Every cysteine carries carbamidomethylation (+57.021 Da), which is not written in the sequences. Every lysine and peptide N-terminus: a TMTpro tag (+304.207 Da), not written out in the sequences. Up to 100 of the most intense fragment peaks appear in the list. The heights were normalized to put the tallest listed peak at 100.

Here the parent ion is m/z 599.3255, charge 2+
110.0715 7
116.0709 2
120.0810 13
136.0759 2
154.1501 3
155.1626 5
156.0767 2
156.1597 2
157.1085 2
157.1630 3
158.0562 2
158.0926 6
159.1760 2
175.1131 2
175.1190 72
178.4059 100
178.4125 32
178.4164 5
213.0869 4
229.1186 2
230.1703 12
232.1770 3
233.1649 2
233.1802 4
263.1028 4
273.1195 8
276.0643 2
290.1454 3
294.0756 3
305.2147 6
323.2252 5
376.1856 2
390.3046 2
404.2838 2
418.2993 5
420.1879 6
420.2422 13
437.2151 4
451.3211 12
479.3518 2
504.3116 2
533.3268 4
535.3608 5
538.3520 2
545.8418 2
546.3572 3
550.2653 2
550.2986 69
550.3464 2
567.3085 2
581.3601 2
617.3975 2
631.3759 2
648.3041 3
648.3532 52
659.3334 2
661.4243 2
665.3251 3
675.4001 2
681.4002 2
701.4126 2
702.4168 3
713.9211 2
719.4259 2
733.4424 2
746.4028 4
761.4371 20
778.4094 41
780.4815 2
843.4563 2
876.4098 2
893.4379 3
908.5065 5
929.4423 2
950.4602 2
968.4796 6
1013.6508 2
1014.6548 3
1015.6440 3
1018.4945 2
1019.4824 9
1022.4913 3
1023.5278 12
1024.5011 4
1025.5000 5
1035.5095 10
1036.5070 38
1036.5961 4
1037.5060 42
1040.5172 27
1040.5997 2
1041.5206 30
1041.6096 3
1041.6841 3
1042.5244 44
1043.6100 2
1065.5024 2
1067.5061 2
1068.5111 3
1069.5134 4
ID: DLDIFDR (99%)
PTMs: only the fixed ones
Elemental formula: C47[13C]7H85N11[15N]2O17
Error: +0.2 ppm
Cleavages seen: 6 of 6
Protein match: Malectin (MLEC, Q14165)
Residues: 152-158
Protein's organism: Homo sapiens
Order not shown by the fragments: none
Fragment annotation:
- imm. F, 120.08
- y(1)-H2O, 157.11
- y(1)-NH3, 158.09
- y(1), 175.12
- y(2)-NH3, 273.12
- y(2), 290.15
- tag ion, 305.21
- int DIF, 376.19
- y(3)-NH3, 420.19
- b(1), 420.24
- y(3), 437.22
- b(2), 533.33
- y(4), 550.30
- y(5)-NH3, 648.30
- b(3), 648.35
- y(5), 665.33
- a(4), 733.44
- b(4), 761.44
- y(6), 778.41
- b(5), 908.51
- b(6), 1023.53

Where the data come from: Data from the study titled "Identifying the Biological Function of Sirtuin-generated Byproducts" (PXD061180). Material from Homo sapiens was analysed. Recorded for this sample: strain: HCT116; material: cell lysate; extract: soluble fraction after 48-58 °C heat gradient; multiplexed treatments: water control, O-acetyl-ADP-ribose, ADP-ribose, nicotinamide, NAD, AMP (1 mM each). Enzyme: trypsin. Spectra were recorded on Orbitrap Fusion Lumos using HCD fragmentation.